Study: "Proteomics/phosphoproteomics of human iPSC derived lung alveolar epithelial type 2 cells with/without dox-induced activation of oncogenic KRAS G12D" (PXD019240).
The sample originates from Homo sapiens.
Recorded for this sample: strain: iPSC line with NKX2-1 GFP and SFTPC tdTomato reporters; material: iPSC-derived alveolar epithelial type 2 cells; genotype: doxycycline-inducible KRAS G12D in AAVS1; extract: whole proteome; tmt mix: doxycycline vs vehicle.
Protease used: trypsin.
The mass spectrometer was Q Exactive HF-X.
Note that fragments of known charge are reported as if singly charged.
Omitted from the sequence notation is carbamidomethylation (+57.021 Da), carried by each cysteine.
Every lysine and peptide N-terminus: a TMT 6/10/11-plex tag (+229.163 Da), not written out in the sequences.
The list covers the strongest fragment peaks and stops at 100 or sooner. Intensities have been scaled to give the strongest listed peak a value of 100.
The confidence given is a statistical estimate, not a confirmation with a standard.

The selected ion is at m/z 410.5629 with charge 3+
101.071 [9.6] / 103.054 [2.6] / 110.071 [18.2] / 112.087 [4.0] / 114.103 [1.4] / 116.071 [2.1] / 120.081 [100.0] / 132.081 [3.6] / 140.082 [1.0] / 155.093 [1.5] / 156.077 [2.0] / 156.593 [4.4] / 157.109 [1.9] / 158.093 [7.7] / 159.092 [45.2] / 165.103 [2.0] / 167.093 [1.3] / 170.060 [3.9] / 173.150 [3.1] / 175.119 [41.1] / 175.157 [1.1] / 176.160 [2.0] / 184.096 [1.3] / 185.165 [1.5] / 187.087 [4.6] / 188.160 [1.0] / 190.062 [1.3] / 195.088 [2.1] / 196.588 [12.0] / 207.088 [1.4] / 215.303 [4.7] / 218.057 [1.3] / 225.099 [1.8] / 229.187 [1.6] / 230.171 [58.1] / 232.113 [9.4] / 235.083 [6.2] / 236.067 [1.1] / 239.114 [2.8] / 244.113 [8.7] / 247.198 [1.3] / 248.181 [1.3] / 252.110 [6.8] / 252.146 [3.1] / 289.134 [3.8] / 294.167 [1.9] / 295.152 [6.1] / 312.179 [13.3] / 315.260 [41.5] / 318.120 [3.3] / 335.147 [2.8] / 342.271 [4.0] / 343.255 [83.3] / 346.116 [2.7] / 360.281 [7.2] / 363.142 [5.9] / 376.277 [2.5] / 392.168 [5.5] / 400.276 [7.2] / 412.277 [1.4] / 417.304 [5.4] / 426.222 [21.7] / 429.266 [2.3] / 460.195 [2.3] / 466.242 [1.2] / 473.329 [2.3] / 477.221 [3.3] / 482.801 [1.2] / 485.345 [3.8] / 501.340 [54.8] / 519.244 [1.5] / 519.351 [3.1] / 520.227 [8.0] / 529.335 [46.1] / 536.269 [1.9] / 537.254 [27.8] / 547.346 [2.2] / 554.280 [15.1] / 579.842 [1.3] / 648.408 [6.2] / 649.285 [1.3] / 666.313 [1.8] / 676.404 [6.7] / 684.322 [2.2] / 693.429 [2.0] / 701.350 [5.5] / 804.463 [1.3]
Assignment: IWFQNHR
Confidence: firm, 99%
Mods: only the fixed ones
Matched intensity: 77%
Matched peaks: 101.07 = Q immonium, 110.07 = H immonium, 112.09 = R-NH3 immonium, 120.08 = F immonium, 156.59 = y2²⁺, 157.11 = y1-H2O, 158.09 = y1-NH3, 159.09 = W immonium, 175.12 = y1, 230.17 = cleaved tag, 252.11 = internal NH, 294.17 = y2-H2O, 295.15 = y2-NH3, 312.18 = y2, 315.26 = a1, 343.26 = b1, 426.22 = y3, 501.34 = a2, 529.34 = b2, 536.27 = y4-H2O, 537.25 = y4-NH3, 554.28 = y4, 648.41 = a3, 676.40 = b3, 684.32 = y5-NH3, 701.35 = y5, 804.46 = b4